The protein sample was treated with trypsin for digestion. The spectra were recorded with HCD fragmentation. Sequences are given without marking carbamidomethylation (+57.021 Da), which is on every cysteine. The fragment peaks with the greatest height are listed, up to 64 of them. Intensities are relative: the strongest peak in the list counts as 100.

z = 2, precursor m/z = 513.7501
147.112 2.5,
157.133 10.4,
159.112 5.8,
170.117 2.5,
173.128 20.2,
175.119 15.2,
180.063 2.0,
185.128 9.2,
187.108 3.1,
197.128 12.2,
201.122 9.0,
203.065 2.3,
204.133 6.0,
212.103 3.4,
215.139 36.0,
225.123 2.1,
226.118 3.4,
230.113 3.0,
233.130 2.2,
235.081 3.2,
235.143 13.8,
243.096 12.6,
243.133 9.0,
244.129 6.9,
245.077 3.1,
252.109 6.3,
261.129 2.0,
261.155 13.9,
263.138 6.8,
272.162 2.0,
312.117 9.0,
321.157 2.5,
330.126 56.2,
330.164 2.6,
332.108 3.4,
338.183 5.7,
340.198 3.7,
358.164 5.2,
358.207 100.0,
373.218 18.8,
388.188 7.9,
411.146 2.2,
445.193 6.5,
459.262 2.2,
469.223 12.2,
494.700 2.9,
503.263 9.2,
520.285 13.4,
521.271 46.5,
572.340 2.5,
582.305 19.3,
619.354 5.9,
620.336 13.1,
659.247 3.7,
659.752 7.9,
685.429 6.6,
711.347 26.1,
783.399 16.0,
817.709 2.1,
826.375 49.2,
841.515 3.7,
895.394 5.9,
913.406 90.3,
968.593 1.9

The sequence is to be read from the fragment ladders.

Precursor record: m/z 513.7501 | charge 2+ | neutral mass 1025.486 Da.

y series, reading in from the C-terminus, initial value water plus a proton (19.018):
y1 175.119: +156.101 = R
y2 338.183: +163.064 = Y
y3 469.223: +131.040 = M
y4 582.305: +113.082 = L/I
y5 711.347: +129.042 = E
y6 826.375: +115.028 = D
y7 913.406: +87.031 = S
Remaining mass between the last y ion and MH+: 113.09 = L/I

Starting from a proton (1.007), the b series reads from the N-terminus:
b2 201.122: +200.115 = a gap consistent with L/I + S, or T + V
b4 445.193: +244.071 = a gap consistent with D + E, or M(+15.99) + P

The peptide that matches is ISDELMYR, with a calculated mass of 1025.485 Da. Note that the steps do not separate L from I.

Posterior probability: 99%
Fragment ions: y7 913.406, y6 826.375, y5 711.347, a2 173.128, y4 582.305, y1 175.119, y3 469.223, b2 201.122, b4 445.193, y7-H2O 895.394, y2 338.183, int. SDE 332.108, y2-NH3 321.157
Probably co-isolated: ELYVYPGGK, charge 2, m/z 513.27; its peaks: y1 147.112, y2 204.133, b2 243.133, y3 261.155, y4 358.207, y5 521.271, y6 620.336, y7 783.399